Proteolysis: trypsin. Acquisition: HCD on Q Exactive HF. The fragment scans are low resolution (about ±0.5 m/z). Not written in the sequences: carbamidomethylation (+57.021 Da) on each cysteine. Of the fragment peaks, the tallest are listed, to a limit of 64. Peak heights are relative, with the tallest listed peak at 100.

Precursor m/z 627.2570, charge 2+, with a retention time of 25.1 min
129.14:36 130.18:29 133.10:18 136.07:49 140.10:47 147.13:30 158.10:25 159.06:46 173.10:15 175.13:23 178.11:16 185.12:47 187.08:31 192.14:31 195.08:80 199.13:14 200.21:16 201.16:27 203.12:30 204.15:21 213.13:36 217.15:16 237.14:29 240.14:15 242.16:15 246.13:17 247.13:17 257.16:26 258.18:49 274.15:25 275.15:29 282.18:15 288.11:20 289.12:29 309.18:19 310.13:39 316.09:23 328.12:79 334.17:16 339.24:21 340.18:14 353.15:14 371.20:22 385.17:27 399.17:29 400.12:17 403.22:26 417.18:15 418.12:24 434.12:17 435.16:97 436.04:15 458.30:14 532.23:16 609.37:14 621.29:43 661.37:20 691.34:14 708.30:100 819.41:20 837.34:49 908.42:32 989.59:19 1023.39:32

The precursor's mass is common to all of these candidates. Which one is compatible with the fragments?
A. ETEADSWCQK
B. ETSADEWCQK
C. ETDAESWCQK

C, i.e. ETDAESWCQK. b and y ions with a match: 7 for A, 6 for B and 10 for C.

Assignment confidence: high
Annotated peaks:
mz,ion
147.13,y1
275.15,y2
435.16,y3
621.29,y4
708.30,y5
837.34,y6
908.42,y7
1023.39,y8
417.18,b4
129.14,y1-H2O
257.16,y2-H2O
258.18,y2-NH3
418.12,y3-NH3
213.13,b2-H2O
328.12,b3-H2O
399.17,b4-H2O
203.12,a2
819.41,b7 or y6-H2O
159.06,imm W
436.04,y3 13C